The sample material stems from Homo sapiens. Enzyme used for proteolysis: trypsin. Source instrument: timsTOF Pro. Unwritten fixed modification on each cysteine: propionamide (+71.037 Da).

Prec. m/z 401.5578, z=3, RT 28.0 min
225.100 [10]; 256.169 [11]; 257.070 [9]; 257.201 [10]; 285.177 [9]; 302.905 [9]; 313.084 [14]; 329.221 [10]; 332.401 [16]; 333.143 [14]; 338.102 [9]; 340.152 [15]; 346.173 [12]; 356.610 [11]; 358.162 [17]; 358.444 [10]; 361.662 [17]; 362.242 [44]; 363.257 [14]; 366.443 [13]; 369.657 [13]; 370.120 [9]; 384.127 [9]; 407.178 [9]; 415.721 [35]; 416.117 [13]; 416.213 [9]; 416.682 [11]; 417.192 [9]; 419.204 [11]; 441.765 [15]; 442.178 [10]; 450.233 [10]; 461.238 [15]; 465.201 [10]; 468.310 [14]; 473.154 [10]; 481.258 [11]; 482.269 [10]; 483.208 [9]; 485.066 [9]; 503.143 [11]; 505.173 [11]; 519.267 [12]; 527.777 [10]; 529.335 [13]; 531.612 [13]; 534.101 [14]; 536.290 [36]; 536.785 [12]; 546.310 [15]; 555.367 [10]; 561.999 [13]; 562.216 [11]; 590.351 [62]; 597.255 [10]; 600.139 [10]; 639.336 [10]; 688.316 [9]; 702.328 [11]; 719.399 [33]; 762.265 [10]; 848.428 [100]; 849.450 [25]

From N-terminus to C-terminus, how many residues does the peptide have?
Peptide length = 10 residues.

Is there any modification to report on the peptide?
No, none.

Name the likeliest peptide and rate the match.
IQLEEDISKK - very strong

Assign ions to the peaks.
329.221 [int(ISK)]; 340.152 [int(EDI-H2O)]; 358.162 [int(EDI)]; 362.242 [y3]; 415.721 [y7-H2O(2+)]; 416.213 [y7-NH3(2+)]; 481.258 [y8(2+)]; 536.290 [y9-H2O(2+)]; 536.785 [y9-NH3(2+)]; 590.351 [y5]; 719.399 [y6]; 848.428 [y7]